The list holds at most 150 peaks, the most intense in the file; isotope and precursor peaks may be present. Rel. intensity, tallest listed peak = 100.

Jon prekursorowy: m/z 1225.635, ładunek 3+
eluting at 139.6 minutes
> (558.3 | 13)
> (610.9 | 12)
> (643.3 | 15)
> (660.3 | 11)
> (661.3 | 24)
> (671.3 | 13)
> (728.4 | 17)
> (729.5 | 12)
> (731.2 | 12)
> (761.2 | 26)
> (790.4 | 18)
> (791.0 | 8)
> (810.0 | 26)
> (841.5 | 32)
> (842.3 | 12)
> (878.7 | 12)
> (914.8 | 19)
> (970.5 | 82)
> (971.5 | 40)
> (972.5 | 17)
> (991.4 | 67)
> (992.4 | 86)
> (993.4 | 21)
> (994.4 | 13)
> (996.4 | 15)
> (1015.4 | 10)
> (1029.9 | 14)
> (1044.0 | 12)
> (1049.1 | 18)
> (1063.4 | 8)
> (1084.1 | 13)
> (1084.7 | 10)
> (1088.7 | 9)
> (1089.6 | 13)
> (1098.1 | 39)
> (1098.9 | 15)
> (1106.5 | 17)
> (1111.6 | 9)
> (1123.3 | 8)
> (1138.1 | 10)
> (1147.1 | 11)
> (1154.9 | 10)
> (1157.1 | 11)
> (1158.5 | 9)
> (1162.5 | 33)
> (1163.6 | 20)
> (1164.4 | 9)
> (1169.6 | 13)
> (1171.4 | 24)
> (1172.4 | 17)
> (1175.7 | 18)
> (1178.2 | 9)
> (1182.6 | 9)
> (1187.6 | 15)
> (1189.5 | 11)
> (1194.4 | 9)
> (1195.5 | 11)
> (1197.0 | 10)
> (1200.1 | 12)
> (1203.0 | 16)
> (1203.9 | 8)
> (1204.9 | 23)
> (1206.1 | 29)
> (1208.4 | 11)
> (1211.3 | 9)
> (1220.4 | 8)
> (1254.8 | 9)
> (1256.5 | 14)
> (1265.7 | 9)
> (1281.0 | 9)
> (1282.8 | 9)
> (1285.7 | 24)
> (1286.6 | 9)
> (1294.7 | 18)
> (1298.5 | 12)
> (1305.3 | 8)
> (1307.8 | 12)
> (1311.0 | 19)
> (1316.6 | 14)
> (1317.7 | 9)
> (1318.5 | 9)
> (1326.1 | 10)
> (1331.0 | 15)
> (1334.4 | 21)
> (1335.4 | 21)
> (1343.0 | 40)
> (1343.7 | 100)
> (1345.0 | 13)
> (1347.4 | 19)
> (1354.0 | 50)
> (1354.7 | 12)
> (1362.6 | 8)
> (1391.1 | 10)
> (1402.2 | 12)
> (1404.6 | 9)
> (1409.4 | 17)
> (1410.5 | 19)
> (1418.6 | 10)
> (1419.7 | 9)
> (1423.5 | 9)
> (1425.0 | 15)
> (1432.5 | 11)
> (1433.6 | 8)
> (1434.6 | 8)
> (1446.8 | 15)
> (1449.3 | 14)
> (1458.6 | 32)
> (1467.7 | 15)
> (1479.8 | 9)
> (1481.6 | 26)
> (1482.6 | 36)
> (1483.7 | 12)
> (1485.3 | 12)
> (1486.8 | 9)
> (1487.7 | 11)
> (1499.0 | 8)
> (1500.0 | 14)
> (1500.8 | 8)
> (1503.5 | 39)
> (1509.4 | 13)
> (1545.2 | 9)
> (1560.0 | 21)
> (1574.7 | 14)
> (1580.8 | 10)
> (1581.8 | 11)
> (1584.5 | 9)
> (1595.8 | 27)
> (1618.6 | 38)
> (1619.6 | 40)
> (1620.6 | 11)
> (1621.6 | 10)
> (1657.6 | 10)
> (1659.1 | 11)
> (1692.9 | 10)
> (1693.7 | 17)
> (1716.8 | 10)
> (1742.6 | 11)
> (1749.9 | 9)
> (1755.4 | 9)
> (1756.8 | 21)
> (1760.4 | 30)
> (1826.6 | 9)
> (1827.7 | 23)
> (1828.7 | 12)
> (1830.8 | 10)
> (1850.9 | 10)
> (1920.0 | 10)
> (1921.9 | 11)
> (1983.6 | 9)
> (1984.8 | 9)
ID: (tmt)-EQALGLEPTLGQLLGVAHHFDLDTETPAN(-nh3)GYR (very low, 35%); alternatively anything else (medium, 65%)
Interpreted peaks:
b3 558.3
y6 660.3
b4 671.3
b5 728.4
b6 841.5
b7 970.5
b7 M+1 971.5
y9 991.4
y18++ 992.4
y10 1106.5
b20++ 1171.4
y12-H2O 1316.6
y12-H2O M+1 1317.7
b23++ 1343.0
y13 1481.6
y14 1618.6
y14 M+1 1619.6
y31++ 1659.1
b14 1692.9
b15 1749.9

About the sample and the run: Sample source (organism): Mus musculus. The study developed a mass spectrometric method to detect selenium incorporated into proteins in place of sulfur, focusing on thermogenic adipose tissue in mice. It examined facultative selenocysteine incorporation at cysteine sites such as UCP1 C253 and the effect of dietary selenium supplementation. Tissue homogenized with TCEP and iodoacetamide or NEM alkylation, LysC/trypsin digestion, C18 SPE; nanoLC C18 180 min gradient, data-dependent MS/MS on Orbitrap (Fusion/Velos), some experiments with TMT SPS-MS3 quantitation. The proteins underwent trypsin digestion. The spectra come from LTQ Orbitrap Velos, and fragmentation was by CID. Fragment m/z values are accurate only to about 0.5.